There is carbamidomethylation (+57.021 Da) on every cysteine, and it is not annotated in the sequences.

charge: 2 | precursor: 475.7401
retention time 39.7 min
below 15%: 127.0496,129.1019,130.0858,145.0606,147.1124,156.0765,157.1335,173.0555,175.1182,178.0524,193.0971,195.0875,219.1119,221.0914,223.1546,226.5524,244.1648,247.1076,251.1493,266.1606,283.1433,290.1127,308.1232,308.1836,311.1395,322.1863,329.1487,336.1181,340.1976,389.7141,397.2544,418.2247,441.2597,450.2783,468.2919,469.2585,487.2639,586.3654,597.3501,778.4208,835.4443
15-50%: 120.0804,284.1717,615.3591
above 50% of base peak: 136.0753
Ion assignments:
| m/z | ion |
|---|---|
| 147.11 | y1 +K |
| 284.17 | y2 +H |
| 397.25 | y3 +L |
| 468.29 | y4 +A |
| 615.36 | y5 +F |
| 308.18 | y5(2+) |
| 778.42 | y6 +Y |
| 389.71 | y6(2+) |
| 835.44 | y7 +G |
| 418.22 | y7(2+) |
| 173.06 | b2 +DG |
| 336.12 | b3 +Y |
| 129.10 | y1-H2O |
| 130.09 | y1-NH3 |
| 266.16 | y2-H2O |
| 450.28 | y4-H2O |
| 145.06 | a2 |
| 308.12 | a3 |
| 193.10 | int GY-CO |
| 219.11 | int FA |
| 221.09 | int GY |
| 223.15 | int LH-CO |
| 251.15 | int LH |
| 283.14 | int YF-CO |
| 311.14 | int YF |
| 322.19 | int ALH |
| 120.08 | imm. F |
| 136.08 | imm. Y |
Plausible peptides:
- DGYFALHK, 99%
Chemical formula: C45H63N11O12
Calculated mass: 949.4658 Da
Mass error: -0.1 ppm
From protein: NADH:ubiquinone oxidoreductase, NADH-binding (51 kD) subunit (Ferpe_1118, H9UCH6)
Species: Fervidobacterium pennivorans
Precursor neutral mass: 949.466 Da
Order not shown by the fragments: none

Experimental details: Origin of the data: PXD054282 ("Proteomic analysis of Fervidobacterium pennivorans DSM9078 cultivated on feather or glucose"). Sample source (organism): Fervidobacterium pennivorans DSM 9078. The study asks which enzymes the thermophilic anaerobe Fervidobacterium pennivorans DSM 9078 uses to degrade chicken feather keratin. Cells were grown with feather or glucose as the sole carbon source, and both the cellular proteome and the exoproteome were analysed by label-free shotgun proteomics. Sample details: strain: DSM 9078; genome: CP003260. Digestion of the proteins employed trypsin. Acquired on Orbitrap Exploris 480.